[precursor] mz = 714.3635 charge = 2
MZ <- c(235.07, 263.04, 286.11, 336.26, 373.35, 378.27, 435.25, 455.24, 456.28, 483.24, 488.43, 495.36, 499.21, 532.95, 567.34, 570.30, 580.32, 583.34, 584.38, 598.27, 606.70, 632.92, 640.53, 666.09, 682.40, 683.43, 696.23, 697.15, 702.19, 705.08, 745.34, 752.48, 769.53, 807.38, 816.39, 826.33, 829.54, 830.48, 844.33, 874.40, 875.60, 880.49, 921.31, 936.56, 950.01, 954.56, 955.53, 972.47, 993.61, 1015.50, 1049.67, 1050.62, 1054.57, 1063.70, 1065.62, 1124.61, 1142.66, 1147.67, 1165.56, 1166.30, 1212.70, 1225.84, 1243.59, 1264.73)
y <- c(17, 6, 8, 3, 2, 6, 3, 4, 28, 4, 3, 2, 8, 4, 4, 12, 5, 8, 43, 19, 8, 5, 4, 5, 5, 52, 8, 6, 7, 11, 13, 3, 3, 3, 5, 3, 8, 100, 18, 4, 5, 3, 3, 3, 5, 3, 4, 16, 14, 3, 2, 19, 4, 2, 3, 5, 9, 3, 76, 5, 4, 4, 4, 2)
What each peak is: 235.07 a2, 263.04 b2, 286.11 y2, 378.27 b3, 435.25 b4, 456.28 y4, 567.34 y5-NH3, 570.30 a5, 580.32 b5-H2O, 583.34 y10++, 584.38 y5, 598.27 b5, 632.92 y11++, 683.43 y6, 705.08 prec-H2O++, 745.34 b6, 816.39 a7, 826.33 b7-H2O, 830.48 y7, 844.33 b7, 954.56 b8-H2O, 955.53 b8-NH3, 972.47 b8, 993.61 y8, 1050.62 y9, 1124.61 b10-H2O, 1142.66 b10, 1147.67 y10-H2O, 1165.56 y10, 1243.59 b11, 1264.73 y11
Putative peptide: YVDGYFVQGLTR[Label:13C(6)15N(4)] (secure)
PTMs: a heavy SILAC label on R12
Chemical formula: C60[13C]6H96N12[15N]4O19
Share of listed intensity explained: 79%
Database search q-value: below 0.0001
Source protein: DNA ligase (ligA, A6QID2)
Residues: 122-133
Measured neutral mass: 1426.712 Da

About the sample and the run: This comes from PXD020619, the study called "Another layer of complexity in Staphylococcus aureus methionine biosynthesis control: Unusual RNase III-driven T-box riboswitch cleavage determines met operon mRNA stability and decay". Organism(s): Staphylococcus aureus subsp. aureus str. Newman. Sample conditions: strain: Newman; material: cells; medium: chemically defined medium without methionine; treatment: methionine addition after methionine deprivation; dose: 10 mM methionine. Peptides were generated by digestion with trypsin. The fragment scans are low resolution (about ±0.5 m/z).